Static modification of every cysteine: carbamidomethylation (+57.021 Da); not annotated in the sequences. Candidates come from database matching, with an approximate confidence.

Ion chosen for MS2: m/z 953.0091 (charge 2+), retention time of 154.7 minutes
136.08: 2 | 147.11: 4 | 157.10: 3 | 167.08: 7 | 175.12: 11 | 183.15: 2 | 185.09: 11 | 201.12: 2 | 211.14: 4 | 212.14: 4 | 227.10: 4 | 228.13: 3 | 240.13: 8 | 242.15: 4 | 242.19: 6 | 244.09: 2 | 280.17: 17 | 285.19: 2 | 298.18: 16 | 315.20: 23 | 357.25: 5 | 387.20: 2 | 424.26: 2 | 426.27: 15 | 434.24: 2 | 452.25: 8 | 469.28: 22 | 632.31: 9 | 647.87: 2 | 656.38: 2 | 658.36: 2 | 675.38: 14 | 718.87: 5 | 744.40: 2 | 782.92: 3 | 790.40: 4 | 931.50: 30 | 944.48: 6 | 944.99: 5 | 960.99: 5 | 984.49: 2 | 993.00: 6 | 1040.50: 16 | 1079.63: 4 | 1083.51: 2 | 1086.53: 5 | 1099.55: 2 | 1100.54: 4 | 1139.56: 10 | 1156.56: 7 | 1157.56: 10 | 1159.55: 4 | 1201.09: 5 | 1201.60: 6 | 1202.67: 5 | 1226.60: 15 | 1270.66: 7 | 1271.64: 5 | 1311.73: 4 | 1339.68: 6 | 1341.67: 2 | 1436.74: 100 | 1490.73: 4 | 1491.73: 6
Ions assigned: y1 at 175.12; y6 at 675.38; y7 at 790.40; y9 at 1040.50; y11 at 1226.60; y12 at 1339.68; y13 at 1436.74; y13 2+ at 718.87; b2 at 185.09; b3 at 298.18; b4 at 469.28; b2-H2O at 167.08; b3-H2O at 280.17; b4-NH3 at 452.25; b8-H2O 2+ at 424.26; b12-NH3 at 1341.67; a2 at 157.10; internal PL-CO at 183.15; internal SL at 201.12; internal PL at 211.14; internal DQ at 244.09; internal LK[Carbamyl] at 285.19; imm. Y at 136.08
Shortlist: {"PSLK[Carbamyl]PLSVSYDQATSLR": "80%", "[Carbamyl]-PSLKPLSVSYDQATSLR": "20%"}
These differ only in where the modification sits.
From protein: Carbonic anhydrase 2 (CA2, P00918)
Residues: 42-58
Taxon: Homo sapiens

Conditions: The sample was prepared from Homo sapiens. Fragmentation mode: HCD.